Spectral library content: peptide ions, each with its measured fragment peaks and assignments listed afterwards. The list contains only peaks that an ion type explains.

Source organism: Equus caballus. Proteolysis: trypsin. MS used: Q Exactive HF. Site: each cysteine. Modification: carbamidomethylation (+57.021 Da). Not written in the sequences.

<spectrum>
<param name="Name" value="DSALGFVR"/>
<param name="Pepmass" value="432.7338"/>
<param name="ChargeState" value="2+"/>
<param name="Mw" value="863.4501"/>
<peaks>
  <ion mz="131.082" intensity="4.1" ann="internal SA-CO"/>
  <ion mz="157.134" intensity="11.6" ann="internal AL-CO"/>
  <ion mz="158.093" intensity="6.5" ann="y1-NH3"/>
  <ion mz="159.077" intensity="2.9" ann="internal SA"/>
  <ion mz="171.113" intensity="1.3" ann="internal LG"/>
  <ion mz="175.072" intensity="34.4" ann="a2"/>
  <ion mz="175.119" intensity="32.8" ann="y1"/>
  <ion mz="177.103" intensity="5.6" ann="internal GF-CO"/>
  <ion mz="185.056" intensity="76.7" ann="b2-H2O"/>
  <ion mz="185.129" intensity="3.3" ann="internal AL"/>
  <ion mz="203.067" intensity="18.3" ann="b2"/>
  <ion mz="205.098" intensity="7.2" ann="internal GF"/>
  <ion mz="219.150" intensity="3.7" ann="internal FV-CO"/>
  <ion mz="242.151" intensity="2.3" ann="internal ALG"/>
  <ion mz="247.145" intensity="1.4" ann="internal FV"/>
  <ion mz="256.093" intensity="45.1" ann="b3-H2O"/>
  <ion mz="257.161" intensity="16.9" ann="y2-NH3"/>
  <ion mz="274.104" intensity="7.3" ann="b3"/>
  <ion mz="274.188" intensity="5.3" ann="y2"/>
  <ion mz="304.167" intensity="4.1" ann="internal GFV"/>
  <ion mz="318.182" intensity="4.7" ann="internal LGF"/>
  <ion mz="404.230" intensity="3.8" ann="y3-NH3"/>
  <ion mz="421.257" intensity="8.8" ann="y3"/>
  <ion mz="461.251" intensity="7.5" ann="y4-NH3"/>
  <ion mz="478.278" intensity="100.0" ann="y4"/>
  <ion mz="574.336" intensity="3.7" ann="y5-NH3"/>
  <ion mz="591.363" intensity="55.1" ann="y5"/>
  <ion mz="662.400" intensity="33.2" ann="y6"/>
</peaks>
</spectrum>
Estimated probability: 99%